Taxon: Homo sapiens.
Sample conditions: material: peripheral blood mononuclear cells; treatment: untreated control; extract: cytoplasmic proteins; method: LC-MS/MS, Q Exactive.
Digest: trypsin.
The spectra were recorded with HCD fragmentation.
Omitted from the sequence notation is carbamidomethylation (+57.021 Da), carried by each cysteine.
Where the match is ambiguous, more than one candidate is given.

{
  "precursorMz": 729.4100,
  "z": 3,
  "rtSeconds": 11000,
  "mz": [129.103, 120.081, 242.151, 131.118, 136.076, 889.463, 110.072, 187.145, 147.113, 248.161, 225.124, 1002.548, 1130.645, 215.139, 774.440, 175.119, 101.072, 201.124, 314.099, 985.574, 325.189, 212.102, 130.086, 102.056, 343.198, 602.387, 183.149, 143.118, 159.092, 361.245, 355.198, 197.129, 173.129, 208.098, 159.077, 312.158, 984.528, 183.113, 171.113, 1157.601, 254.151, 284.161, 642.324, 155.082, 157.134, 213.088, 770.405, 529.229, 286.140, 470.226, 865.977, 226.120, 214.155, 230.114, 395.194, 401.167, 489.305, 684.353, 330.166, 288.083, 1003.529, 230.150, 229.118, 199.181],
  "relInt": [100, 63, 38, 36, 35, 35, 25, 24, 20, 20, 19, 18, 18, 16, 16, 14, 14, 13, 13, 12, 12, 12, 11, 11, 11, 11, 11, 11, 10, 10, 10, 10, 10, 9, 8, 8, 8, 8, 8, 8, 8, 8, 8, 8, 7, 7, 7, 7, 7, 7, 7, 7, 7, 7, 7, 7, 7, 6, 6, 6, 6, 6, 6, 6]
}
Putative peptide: IQTLSAIDTIKIN[Deamidated]GDLQITK
Probability: 90%
Chemical formula: C96H168N24O33
Monoisotopic mass: 2185.2206 Da
Neutral mass: 2185.208 Da
Residues whose order the peaks leave open: I1-Q2, S5-I10, G14-D15
Peak labels: y1 at 147.113, y2 at 248.161, y3 at 361.245, y4 at 489.305, y5 at 602.387, y7 at 774.440, y8 at 889.463, y9 at 1002.548, y10 at 1130.645, y16(2+) at 865.977, b2 at 242.151, b3 at 343.198, y1-H2O at 129.103, y1-NH3 at 130.086, y2-H2O at 230.150, b2-NH3 at 225.124, b3-H2O at 325.189, a2 at 214.155, int. IN[Deamidated]G at 286.140, int. N[Deamidated]GD at 288.083, int. IDT-H2O at 312.158, int. IDT at 330.166, int. IN[Deamidated]GD at 401.167, imm. Q at 101.072